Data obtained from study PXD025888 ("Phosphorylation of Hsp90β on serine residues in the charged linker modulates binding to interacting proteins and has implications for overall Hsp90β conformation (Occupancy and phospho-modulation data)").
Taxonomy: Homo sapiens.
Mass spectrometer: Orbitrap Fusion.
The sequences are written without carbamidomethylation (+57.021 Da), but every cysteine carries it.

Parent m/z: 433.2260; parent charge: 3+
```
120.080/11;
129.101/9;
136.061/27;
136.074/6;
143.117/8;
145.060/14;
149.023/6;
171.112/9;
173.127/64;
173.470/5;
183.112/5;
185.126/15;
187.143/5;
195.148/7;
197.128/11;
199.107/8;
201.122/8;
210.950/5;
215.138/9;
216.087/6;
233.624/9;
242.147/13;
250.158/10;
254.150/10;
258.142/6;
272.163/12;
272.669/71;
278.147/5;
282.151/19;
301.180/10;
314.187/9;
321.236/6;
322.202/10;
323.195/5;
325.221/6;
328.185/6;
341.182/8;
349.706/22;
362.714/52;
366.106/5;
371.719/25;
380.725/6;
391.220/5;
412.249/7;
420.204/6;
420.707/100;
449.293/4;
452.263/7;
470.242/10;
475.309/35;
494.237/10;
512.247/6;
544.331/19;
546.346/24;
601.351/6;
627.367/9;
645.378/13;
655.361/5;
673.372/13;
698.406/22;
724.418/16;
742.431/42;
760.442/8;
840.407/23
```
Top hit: SGLTVPTS[Phospho]PK[Label:13C(6)15N(2)]GR[Label:13C(6)15N(4)], 99%
Mods: phosphorylation on S8, a heavy SILAC label on K10 and a heavy SILAC label on R12
Molecular formula: C39[13C]12H91N10[15N]6O20P
Bonds covered: 7 of 11
Source protein: Programmed cell death protein 4 (PDCD4, Q53EL6)
Taxon: Homo sapiens
Precursor neutral mass: 1296.656 Da
Residues whose order the peaks leave open: S1-G2, P6-S8, P9-K10
Explained peaks: 143.117 GL-CO internal | 145.060 b2 | 171.112 GL internal | 173.127 TV-CO internal | 183.112 TV-H2O internal | 185.126 y1 | 187.143 LT-CO internal | 197.128 VP internal | 199.107 PT internal | 201.122 TV internal | 215.138 LT internal | 242.147 y2 | 254.150 GLT-H2O internal | 258.142 b3 | 272.163 GLT internal | 272.669 y5-H3PO4^2+ | 323.195 y6-H3PO4^2+ | 341.182 b4-H2O | 366.106 PTS[Phospho] internal | 371.719 y7-H3PO4^2+ | 420.707 y7^2+ | 470.242 y8^2+ | 475.309 y4 | 512.247 y9-NH3^2+ | 544.331 y5-H3PO4 | 645.378 y6-H3PO4 | 742.431 y7-H3PO4 | 840.407 y7